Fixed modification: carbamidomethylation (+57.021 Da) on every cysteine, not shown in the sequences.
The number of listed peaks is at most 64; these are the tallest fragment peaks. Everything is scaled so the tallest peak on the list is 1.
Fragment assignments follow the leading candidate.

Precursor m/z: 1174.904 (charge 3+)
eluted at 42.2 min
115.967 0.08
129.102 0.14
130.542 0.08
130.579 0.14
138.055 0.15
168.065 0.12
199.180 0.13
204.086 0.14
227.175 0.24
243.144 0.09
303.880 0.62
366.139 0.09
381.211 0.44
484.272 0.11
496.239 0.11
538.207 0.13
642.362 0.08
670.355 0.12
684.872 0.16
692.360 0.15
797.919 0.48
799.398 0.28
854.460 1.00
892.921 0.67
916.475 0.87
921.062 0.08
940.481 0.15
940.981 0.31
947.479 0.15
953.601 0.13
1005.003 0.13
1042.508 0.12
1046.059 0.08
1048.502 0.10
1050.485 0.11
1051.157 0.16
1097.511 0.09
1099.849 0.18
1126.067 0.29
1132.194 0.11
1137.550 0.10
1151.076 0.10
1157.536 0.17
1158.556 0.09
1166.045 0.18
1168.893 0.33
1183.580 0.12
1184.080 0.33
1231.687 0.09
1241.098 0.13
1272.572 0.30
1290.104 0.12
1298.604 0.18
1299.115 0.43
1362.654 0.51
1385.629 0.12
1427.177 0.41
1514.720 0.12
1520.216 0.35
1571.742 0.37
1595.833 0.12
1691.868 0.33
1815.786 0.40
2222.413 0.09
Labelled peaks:
381.211  y3
496.239  y4
692.360  y6
947.479  y9
1231.687  y11
684.872  y12^2+
797.919  y14^2+
854.460  y15^2+
940.481  y17^2+
1005.003  y18^2+
1126.067  y20^2+
1183.580  y21^2+
1241.098  y22^2+
1298.604  y23^2+
1362.654  y24^2+
1427.177  y25^2+
1520.216  y26^2+
227.175  b2
484.272  b4
670.355  b5
799.398  b6
1042.508  b8
1157.536  b9
1272.572  b10
1815.786  b15
1571.742  b27^2+
129.102  y1-H2O
1290.104  y23-NH3^2+
199.180  a2
642.362  a5
1168.893  prec-H2O^3+
940.981  y17^2+ M+1
1184.080  y21^2+ M+1
1299.115  y23^2+ M+1
Possible identities:
- LLEQWEKDDDIEEGDLPEHKRPSAPVDFSK [99%]
PTMs: none; Calculated monoisotopic mass: 3521.6951 Da; Bonds covered: 18 of 29; Organism: Homo sapiens; Precursor neutral mass: 3521.690 Da

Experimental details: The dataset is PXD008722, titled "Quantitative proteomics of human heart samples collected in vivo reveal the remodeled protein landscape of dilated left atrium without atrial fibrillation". The sample is from Homo sapiens. The sample: material: right atrium biopsy; clinical group: mitral valve regurgitation; fraction: 2. Proteins were proteolysed with trypsin. The mass spectrometer used was Q Exactive, with HCD as the fragmentation method.